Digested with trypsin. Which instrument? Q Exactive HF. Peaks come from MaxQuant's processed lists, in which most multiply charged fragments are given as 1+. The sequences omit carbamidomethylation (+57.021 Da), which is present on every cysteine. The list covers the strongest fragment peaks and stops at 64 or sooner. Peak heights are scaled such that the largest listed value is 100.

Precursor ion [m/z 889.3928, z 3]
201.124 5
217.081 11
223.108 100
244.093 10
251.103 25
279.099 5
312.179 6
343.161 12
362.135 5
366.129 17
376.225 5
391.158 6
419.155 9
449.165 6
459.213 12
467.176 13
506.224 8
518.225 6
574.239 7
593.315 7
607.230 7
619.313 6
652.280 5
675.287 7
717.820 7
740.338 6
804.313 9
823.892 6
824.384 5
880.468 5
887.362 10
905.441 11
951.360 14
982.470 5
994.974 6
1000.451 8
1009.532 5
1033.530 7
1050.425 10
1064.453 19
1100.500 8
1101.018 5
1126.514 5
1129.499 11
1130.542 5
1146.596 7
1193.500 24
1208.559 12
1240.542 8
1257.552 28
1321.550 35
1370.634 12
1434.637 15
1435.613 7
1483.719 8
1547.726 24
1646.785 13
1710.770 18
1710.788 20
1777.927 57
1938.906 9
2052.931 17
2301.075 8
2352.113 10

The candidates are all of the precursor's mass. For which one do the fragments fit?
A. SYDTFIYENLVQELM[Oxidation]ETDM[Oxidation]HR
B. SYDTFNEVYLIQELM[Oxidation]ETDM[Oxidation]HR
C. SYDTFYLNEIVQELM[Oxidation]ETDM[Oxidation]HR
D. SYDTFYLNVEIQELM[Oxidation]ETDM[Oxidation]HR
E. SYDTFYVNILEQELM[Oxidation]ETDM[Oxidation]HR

(B)

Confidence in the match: 0.99
Peak assignments:
312.179  y2
459.213  y3
574.239  y4
675.287  y5
951.360  y7
1064.453  y8
1193.500  y9
1321.550  y10
1434.637  y11
717.820  y11++
1547.726  y12
1710.788  y13
905.441  y14++
1938.906  y15
2052.931  y16
1100.500  y17++
2301.075  y18
1208.559  y19++
251.103  b2
366.129  b3
467.176  b4
740.338  y6-CH4SO
1000.451  y8-CH4SO
1129.499  y9-CH4SO
1257.552  y10-CH4SO
652.280  y10-H2O++
1370.634  y11-CH4SO
1483.719  y12-CH4SO
1646.785  y13-CH4SO
449.165  b4-H2O
223.108  a2
217.081  internal-DT
244.093  internal-NE
279.099  internal-YD
343.161  internal-NEV
376.225  internal-VYL
506.224  internal-NEVY
518.225  internal-QELM[Oxidation]